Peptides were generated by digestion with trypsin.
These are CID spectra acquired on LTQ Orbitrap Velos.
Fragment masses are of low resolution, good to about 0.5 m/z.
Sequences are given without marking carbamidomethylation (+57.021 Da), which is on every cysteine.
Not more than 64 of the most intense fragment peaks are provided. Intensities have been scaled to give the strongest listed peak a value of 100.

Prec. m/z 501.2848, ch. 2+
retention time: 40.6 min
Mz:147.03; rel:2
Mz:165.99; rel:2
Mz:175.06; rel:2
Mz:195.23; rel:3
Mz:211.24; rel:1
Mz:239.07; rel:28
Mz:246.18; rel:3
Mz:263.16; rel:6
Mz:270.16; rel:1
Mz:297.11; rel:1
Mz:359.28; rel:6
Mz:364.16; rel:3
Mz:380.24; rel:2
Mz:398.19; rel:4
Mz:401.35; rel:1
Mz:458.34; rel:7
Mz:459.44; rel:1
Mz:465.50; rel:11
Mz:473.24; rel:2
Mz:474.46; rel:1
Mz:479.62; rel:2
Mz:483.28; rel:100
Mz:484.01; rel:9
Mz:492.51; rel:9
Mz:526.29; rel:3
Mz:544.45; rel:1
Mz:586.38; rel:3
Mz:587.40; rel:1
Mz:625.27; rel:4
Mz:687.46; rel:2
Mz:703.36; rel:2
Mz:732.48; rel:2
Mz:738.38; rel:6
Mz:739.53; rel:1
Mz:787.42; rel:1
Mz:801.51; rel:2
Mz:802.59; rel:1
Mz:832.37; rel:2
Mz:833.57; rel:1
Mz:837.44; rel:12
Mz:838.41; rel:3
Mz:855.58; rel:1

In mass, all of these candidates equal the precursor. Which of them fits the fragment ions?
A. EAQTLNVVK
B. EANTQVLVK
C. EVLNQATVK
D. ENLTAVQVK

Chosen: B (EANTQVLVK).

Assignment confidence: 99%
Fragment assignments: 246.18 -> y2 | 359.28 -> y3 | 398.19 -> b4-H2O | 458.34 -> y4 | 459.44 -> y4 isotope | 492.51 -> parent-H2O^2+ | 526.29 -> b5-H2O | 586.38 -> y5 | 587.40 -> y5 isotope | 625.27 -> b6-H2O | 687.46 -> y6 | 738.38 -> b7-H2O | 739.53 -> b7-H2O isotope | 801.51 -> y7 | 802.59 -> y7 isotope | 837.44 -> b8-H2O